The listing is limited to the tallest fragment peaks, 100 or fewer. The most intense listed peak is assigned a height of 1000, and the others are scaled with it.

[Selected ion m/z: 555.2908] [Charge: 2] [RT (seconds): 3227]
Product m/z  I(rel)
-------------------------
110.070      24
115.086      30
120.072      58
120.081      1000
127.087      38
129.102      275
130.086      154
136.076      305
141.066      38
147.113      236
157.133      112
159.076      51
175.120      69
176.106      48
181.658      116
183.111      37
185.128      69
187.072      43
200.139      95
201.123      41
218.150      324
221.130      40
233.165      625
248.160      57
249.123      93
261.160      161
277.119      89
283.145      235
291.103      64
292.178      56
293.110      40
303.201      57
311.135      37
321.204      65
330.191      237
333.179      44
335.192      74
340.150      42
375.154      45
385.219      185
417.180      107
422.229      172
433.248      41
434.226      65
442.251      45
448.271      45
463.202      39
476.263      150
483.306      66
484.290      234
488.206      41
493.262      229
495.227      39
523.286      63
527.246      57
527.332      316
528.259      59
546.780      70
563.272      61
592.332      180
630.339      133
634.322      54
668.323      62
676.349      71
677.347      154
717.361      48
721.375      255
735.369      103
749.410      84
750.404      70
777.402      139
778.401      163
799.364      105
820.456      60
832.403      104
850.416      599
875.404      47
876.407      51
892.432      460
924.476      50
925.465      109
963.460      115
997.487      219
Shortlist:
- RFTAPGFDAK (prob. 99%)
Mods: none; Calculated mass: 1108.5665 Da; Matched intensity: 33%; Cleavages seen: 5 of 9; Protein match: Probable conserved membrane protein (Rv0361, O06311); Position in protein: 67-76; Taxon: Mycobacterium tuberculosis; Stretches of unproven order: R1-A4, P5-G6
Assigned peaks: 120.081 [imm(F)] | 129.102 [y1-H2O] | 130.086 [y1-NH3] | 147.113 [y1] | 200.139 [y2-H2O] | 201.123 [y2-NH3] | 218.150 [y2] | 333.179 [y3] | 417.180 [internal PGFD] | 476.263 [b4] | 546.780 [p-NH3++] | 630.339 [b6] | 634.322 [y6] | 749.410 [a7] | 777.402 [b7] | 875.404 [b8-NH3] | 876.407 [b8-NH3 isotope] | 892.432 [b8] | 963.460 [b9]
Looks chimeric with: LFEEVASSTK, charge 2, m/z 555.79; its peaks: 248.160 [y2] | 261.160 [b2] | 335.192 [y3] | 493.262 [y5] | 592.332 [y6] | 721.375 [y7] | 850.416 [y8] | 997.487 [y9]

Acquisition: Material from Mycobacterium tuberculosis H37Rv was analysed. Digestion protease: trypsin. Mass spectrometer: Orbitrap Eclipse.